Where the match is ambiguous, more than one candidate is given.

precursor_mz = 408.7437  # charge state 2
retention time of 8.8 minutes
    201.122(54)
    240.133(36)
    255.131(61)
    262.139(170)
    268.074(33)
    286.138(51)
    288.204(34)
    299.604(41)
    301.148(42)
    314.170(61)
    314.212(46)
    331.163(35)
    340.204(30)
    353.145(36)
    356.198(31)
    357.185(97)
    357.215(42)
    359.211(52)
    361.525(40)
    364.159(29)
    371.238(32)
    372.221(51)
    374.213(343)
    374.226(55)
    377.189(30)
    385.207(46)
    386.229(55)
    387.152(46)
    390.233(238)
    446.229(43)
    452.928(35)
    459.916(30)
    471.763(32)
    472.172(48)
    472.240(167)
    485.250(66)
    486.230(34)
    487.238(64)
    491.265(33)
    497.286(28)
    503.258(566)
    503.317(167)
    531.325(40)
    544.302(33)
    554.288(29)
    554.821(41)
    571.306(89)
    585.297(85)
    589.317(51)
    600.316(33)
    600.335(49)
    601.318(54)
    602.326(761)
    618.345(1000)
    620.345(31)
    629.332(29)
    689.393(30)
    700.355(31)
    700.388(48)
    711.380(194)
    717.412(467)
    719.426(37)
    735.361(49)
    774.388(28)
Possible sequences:
- VVDLKDK (prob. 99%)
Modifications: none
Formula: C36H65N9O12
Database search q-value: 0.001
Organism: Cicer arietinum
Neutral mass: 815.473 Da
Peak assignments:
y(2) 262.139
b(3) 314.170
internal DLK 357.215
y(6)^2 359.211
y(3)-H2O 372.221
y(3) 390.233
internal DLKD 472.240
y(4) 503.317
y(5)-H2O 600.335
y(5)-NH3 601.318
y(5) 618.345
y(6)-NH3 700.388
y(6) 717.412

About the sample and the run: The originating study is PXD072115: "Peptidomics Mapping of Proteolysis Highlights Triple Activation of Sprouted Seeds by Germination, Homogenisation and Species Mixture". Acquisition was done on timsTOF Pro.